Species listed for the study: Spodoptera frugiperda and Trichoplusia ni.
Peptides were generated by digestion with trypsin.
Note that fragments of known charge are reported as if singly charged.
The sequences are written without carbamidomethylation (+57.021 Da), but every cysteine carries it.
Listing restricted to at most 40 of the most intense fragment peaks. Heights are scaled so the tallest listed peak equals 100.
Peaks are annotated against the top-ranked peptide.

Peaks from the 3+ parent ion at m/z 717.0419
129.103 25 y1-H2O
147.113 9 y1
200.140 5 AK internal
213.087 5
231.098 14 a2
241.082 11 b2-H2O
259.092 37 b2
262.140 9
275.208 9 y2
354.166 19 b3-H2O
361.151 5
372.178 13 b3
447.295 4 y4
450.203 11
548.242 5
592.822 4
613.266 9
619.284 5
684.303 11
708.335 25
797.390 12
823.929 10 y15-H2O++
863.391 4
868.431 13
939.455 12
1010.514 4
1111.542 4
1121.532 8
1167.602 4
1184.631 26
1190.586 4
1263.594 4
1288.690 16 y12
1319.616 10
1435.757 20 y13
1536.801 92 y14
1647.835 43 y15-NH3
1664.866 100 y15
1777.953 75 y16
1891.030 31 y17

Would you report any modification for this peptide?
No modifications to list.

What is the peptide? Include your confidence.
EELLQTFAREDEAAVTAKK, secure, 99%

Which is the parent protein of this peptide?
Ribosomal protein L19 (SFRICE_022340, A0A2H1VY06, Spodoptera frugiperda), residues 182 to 200 (not unique: other genes encoding it, 1).

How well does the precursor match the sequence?
The m/z calculates to 717.0427, so the error is -1.1 ppm.

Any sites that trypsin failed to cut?
missed=2; after R9 and K18.

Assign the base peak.
The m/z 1664.866 peak is y15, meaning the last 15 residues (QTFAREDEAAVTAKK), charge 1+.